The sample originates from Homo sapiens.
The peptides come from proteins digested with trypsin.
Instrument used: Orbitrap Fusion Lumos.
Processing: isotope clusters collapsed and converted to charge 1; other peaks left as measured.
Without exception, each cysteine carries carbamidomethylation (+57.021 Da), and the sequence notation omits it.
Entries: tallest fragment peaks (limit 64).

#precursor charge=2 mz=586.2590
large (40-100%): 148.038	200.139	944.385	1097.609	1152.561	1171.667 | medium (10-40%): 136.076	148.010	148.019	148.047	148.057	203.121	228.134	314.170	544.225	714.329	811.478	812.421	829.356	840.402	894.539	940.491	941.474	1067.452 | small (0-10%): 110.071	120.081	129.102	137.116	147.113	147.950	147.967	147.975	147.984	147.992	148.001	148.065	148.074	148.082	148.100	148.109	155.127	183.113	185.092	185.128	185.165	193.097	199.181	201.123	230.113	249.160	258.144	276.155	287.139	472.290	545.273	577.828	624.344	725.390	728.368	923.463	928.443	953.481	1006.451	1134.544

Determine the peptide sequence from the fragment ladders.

A precursor at m/z 586.2590 with charge 2+ means a neutral mass of 1170.503 Da.

y series, read from the C-terminus, beginning at water plus a proton (19.018):
y1 185.128: +166.110 = R(+10.01)
y2 314.170: +129.042 = E
y4 544.225: +230.055 = maybe D + D
y6 714.329: +170.104 = possibly A + V, or G + L/I (order not shown)
y7 829.356: +115.027 = D
y8 944.385: +115.029 = D
End of the y ladder to MH+: 227.13 = possibly A + R, or L/I + N, or Q + V (order not shown)

So far the sequence reads [gap 227.13]DD[gap 170.104][gap 230.055]ER(+10.01), with masses in place of the unread parts.

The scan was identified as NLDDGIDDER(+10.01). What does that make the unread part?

NL accounts for the 227.13 gap (calc. 227.127).
GI accounts for the 170.104 gap (calc. 170.106).
DD accounts for the 230.055 gap (calc. 230.054).
The whole peptide comes to 1170.503 Da, against 1170.503 measured.

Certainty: 99%
Fragment assignments:
- 185.128: y(1)
- 200.139: a(2)
- 228.134: b(2)
- 314.170: y(2)
- 544.225: y(4)
- 714.329: y(6)
- 829.356: y(7)
- 944.385: y(8)